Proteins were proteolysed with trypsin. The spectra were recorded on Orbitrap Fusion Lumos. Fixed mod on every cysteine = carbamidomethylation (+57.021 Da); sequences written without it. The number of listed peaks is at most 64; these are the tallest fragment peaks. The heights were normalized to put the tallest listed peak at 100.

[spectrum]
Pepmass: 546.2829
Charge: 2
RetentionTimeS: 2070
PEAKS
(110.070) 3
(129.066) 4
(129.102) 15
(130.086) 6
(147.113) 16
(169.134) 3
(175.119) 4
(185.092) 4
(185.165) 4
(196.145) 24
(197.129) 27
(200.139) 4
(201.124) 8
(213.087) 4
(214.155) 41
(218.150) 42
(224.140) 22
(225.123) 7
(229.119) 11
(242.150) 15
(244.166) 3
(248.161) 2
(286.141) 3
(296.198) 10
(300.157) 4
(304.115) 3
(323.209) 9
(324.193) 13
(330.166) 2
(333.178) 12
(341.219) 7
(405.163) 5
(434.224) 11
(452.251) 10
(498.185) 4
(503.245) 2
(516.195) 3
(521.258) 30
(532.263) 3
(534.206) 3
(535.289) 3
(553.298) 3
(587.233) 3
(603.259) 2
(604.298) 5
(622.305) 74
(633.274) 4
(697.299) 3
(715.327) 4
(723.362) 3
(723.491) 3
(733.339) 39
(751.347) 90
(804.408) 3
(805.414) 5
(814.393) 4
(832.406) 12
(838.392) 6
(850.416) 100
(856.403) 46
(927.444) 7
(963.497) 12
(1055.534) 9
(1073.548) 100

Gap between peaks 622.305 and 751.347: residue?
Observed difference: 129.042. Matching residue: glutamate (E). Residue mass: 129.043.

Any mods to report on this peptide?
No.

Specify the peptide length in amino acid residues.
The peptide is 10 residues long.

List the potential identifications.
QLVETSTDAK [confident, 99%]

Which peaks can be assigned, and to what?
| m/z | ion |
|---|---|
| 129.10 | y1-H2O |
| 130.09 | y1-NH3 |
| 147.11 | y1 |
| 200.14 | y2-H2O |
| 201.12 | y2-NH3 |
| 214.16 | a2 |
| 218.15 | y2 |
| 224.14 | b2-H2O |
| 225.12 | b2-NH3 |
| 229.12 | int(VE) |
| 242.15 | b2 |
| 304.12 | int(STD) |
| 323.21 | b3-H2O |
| 324.19 | b3-NH3 |
| 330.17 | int(VET) |
| 333.18 | y3 |
| 341.22 | b3 |
| 405.16 | int(TSTD) |
| 434.22 | y4 |
| 452.25 | b4-H2O |
| 503.25 | y5-H2O |
| 521.26 | y5 |
| 553.30 | b5-H2O |
| 604.30 | y6-H2O |
| 622.31 | y6 |
| 733.34 | y7-H2O |
| 751.35 | y7 |
| 832.41 | y8-H2O |
| 850.42 | y8 |
| 856.40 | b8-H2O |
| 927.44 | b9-H2O |
| 963.50 | y9 |

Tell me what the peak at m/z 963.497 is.
m/z 963.497 is due to y9, that is, the last 9 residues (LVETSTDAK), charge 1+.

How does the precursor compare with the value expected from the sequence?
We calculate m/z 546.2826, so the error is +0.6 ppm.

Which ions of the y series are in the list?
y1, y2, y3, y4, y5, y6, y7, y8 and y9.